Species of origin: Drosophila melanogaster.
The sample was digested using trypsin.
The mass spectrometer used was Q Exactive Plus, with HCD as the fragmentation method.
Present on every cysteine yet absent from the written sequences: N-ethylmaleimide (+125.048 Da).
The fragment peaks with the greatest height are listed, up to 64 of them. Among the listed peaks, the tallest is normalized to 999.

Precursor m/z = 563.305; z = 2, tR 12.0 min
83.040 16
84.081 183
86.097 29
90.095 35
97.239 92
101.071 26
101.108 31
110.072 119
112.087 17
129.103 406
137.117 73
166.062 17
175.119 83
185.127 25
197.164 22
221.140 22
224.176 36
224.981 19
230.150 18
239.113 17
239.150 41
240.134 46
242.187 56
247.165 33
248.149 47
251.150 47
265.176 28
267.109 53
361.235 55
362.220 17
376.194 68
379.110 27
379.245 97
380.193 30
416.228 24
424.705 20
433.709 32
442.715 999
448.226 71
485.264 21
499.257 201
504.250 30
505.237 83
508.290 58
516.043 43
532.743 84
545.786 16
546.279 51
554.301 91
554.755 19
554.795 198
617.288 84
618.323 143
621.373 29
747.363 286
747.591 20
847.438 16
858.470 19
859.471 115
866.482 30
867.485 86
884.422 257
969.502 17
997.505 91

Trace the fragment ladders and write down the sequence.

Neutral mass 1124.595 Da (precursor m/z 563.305, 2+).

y series read C-terminus first; origin at water plus a proton (19.018):
y1 175.119: +156.101 = R
y3 376.194: +201.075 = perhaps N + S (order unknown)
y4 505.237: +129.043 = E
y5 618.323: +113.086 = L/I
y6 747.363: +129.040 = E
y7 884.422: +137.059 = H
y8 997.505: +113.083 = L/I
Subtract the last y ion from the whole peptide (MH+): 128.10 = K

The b series goes from the N-terminus, and its starting value is a proton (1.007):
b2 242.187: +241.180 = perhaps K + L/I (order unknown)
b3 379.245: +137.058 = H
b4 508.290: +129.045 = E
b5 621.373: +113.083 = L/I

Reading, N- to C-terminus: KLHELE(201.075 Da)R (unresolved stretches are given as masses). Each L may be isoleucine.

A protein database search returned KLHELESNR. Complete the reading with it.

201.075 Da is SN, whose residues add up to 201.075.
Peptide mass: 1124.594 Da (calculated).

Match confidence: very strong, 99%
Fragment assignments:
84.081: immonium K-NH3
86.097: immonium L/I
101.108: a1
110.072: immonium H
112.087: immonium R-NH3
175.119: y1
224.176: b2-H2O
239.113: internal HE-CO
242.187: b2
251.150: internal LH
267.109: internal HE
361.235: b3-H2O
362.220: b3-NH3
376.194: y3
379.245: b3
380.193: internal LHE
433.709: y7-H2O^2
442.715: y7^2
499.257: y8^2
505.237: y4
508.290: b4
554.301: precursor-H2O^2
554.795: precursor-NH3^2
618.323: y5
621.373: b5
747.363: y6
884.422: y7
997.505: y8